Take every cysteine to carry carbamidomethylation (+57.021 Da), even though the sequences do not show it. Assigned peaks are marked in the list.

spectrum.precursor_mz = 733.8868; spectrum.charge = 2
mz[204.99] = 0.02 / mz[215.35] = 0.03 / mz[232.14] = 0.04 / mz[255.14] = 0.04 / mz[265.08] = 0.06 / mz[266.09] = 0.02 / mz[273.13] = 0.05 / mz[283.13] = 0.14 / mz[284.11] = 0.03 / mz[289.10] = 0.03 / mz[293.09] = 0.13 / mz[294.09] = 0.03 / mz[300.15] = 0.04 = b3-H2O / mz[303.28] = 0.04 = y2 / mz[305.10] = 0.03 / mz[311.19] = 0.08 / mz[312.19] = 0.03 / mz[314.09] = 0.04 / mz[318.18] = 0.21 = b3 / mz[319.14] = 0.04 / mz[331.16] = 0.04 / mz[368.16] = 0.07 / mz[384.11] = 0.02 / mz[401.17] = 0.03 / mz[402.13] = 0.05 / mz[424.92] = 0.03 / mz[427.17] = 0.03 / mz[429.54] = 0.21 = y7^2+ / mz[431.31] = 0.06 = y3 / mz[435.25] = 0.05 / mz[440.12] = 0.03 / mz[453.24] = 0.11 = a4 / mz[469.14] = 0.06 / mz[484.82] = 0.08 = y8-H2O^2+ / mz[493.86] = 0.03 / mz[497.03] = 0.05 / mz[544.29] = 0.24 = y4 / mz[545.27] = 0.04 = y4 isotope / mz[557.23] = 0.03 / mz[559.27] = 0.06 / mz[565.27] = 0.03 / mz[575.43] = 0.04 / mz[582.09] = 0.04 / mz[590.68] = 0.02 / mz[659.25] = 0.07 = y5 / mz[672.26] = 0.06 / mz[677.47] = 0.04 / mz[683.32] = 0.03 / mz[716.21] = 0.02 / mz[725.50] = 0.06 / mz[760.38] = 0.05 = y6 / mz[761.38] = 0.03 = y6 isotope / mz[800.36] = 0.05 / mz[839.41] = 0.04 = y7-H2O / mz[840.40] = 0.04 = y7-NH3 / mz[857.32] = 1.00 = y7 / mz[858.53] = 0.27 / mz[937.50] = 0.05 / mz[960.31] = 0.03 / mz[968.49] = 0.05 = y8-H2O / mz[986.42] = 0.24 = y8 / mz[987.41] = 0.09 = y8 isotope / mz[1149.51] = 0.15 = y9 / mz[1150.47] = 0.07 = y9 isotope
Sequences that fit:
1. LGFYEPTDIQKR	0.99
Precursor mass error: +1.7 ppm | Bonds covered: 8 of 11 | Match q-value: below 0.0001 | Protein match: DEAD-box ATP-dependent RNA helicase CshB (cshB, P54475) | Protein's organism: Bacillus subtilis | Precursor neutral mass: 1465.759 Da | Order not shown by the fragments: L1-F3, K11-R12

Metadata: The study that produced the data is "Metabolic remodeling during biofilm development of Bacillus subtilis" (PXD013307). Species: Bacillus subtilis subsp. subtilis NCIB 3610 = ATCC 6051 = DSM 10. Recorded for this sample: strain: NCIB 3610; material: pellicle biofilm cells; time: 28 h. Proteins were cut into peptides with trypsin. MS/MS fragmentation: HCD. Fragment m/z values are accurate only to about 0.5.